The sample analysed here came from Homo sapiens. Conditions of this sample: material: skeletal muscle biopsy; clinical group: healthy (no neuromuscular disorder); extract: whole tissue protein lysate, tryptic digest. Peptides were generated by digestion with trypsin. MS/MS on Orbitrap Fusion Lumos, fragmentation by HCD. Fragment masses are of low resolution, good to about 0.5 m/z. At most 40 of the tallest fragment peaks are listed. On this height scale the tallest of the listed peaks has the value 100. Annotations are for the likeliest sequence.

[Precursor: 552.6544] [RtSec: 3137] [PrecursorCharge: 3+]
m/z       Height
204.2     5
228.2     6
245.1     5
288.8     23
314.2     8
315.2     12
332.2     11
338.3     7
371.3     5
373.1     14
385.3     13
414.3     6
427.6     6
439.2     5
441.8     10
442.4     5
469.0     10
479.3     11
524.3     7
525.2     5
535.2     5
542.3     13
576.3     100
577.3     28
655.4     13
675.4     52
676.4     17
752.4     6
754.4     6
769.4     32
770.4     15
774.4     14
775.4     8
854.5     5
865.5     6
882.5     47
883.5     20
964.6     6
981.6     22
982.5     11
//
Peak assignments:
576.3  y(5)
675.4  y(6)
882.5  b(8)
769.4  b(7)
577.3  y(5) 13C
288.8  y(5)^2
981.6  b(9)
883.5  b(8) 13C
676.4  y(6) 13C
770.4  b(7) 13C
774.4  y(7)
655.4  b(6)
385.3  b(7)^2
542.3  b(5)
315.2  y(3)-17
332.2  y(3)
479.3  y(4)
982.5  b(9) 13C
441.8  b(8)^2
775.4  y(7) 13C
314.2  y(3)-18
338.3  y(6)^2
524.3  b(5)-18
228.2  b(2)
414.3  b(4)
964.6  b(9)-17
752.4  b(7)-17
865.5  b(8)-17
204.2  y(2)
Peptide: KVGEQLNLVVPFQGK
P(correct): 99%
Modifications: none
Calculated monoisotopic mass: 1654.9406 Da
Intensity explained: 88%
Backbone bonds with an ion: 11 of 14
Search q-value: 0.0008
Protein: Myosin-binding protein C, fast-type (MYBPC2, Q14324)
Neutral mass: 1654.941 Da